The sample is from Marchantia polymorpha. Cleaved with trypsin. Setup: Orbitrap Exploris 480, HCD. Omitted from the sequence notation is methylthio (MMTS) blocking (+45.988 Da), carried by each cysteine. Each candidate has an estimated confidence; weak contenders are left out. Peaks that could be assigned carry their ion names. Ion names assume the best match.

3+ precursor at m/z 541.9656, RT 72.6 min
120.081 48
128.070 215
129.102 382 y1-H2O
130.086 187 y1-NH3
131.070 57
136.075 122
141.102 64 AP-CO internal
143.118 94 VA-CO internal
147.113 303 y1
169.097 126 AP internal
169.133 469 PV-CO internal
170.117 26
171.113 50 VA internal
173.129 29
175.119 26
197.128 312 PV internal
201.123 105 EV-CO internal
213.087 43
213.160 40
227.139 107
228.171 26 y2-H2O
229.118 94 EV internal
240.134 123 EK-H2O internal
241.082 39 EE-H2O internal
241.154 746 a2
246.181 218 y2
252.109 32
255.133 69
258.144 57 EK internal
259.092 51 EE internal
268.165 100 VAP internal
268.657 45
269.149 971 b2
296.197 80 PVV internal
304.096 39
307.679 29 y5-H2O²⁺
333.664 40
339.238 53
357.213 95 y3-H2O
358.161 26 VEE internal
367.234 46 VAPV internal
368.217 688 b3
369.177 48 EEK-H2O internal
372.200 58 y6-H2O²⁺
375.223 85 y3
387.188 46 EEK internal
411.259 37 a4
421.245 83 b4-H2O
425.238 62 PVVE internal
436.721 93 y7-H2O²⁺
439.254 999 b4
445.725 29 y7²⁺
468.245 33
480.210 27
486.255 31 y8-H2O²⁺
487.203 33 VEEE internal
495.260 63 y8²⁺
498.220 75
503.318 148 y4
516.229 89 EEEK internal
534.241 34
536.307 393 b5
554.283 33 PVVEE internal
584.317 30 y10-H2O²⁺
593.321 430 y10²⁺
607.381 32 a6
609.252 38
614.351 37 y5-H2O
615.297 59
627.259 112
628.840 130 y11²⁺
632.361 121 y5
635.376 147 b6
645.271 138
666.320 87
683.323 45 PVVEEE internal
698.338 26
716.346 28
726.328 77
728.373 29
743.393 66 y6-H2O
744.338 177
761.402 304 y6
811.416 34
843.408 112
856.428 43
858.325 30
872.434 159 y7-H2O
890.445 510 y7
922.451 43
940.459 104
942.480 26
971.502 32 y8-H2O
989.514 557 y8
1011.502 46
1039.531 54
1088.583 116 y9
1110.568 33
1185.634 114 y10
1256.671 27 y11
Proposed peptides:
1) [+26.0157]-LEVAPVVEEEKEVK, probability 0.90
Modified residues: an acetaldehyde adduct on the N-terminus
Theoretical neutral mass: 1622.8767 Da
Protein match: Biotin carboxyl carrier protein of acetyl-CoA carboxylase (AXG93_3932s1090, A0A176VKB0)
Protein positions: 72-85
Measured neutral mass: 1622.875 Da
Stretches of unproven order: L1-E2